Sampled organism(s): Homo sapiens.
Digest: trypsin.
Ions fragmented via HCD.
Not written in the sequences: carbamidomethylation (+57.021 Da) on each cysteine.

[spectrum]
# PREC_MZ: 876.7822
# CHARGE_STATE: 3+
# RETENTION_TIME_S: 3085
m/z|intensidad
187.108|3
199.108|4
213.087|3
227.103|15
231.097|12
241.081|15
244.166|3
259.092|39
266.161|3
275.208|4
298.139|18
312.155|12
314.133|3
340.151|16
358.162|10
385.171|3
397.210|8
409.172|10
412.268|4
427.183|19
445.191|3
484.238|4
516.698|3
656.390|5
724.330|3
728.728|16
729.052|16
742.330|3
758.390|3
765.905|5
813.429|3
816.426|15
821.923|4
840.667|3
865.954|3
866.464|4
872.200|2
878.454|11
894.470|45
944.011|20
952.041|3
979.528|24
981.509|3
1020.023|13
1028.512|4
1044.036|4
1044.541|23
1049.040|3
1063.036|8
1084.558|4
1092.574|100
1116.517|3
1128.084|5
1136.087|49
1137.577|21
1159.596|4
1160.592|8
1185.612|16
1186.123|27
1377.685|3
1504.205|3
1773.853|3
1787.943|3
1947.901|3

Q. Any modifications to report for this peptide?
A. No, nothing to report.

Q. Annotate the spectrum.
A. int. VS at 187.108, int. PE-CO at 199.108, int. PE at 227.103, a2 at 231.097, b2-H2O at 241.081, b2 at 259.092, int. HK at 266.161, y2 at 275.208, int. PEA at 298.139, int. SPE at 314.133, b3-H2O at 340.151, b3 at 358.162, int. SPEA at 385.171, int. PEAV at 397.210, y3 at 412.268, b4-H2O at 427.183, b4 at 445.191, y5 at 656.390, b7 at 742.330, y12++ at 765.905, y6 at 816.426, y14++ at 865.954, y15++ at 894.470, y16++ at 944.011, y17++ at 979.528, y18++ at 1044.036, y19++ at 1092.574, y20++ at 1136.087, y9 at 1159.596, y21++ at 1185.612, y21++ M+1 at 1186.123, y15 at 1787.943

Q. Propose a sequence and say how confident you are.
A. EEVSPEAVGVTSQRPVFCPFHKK - 99%

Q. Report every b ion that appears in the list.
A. b2, b3, b4 and b7.

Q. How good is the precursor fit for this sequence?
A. The m/z calculates to 876.7795, so the error is +3.1 ppm.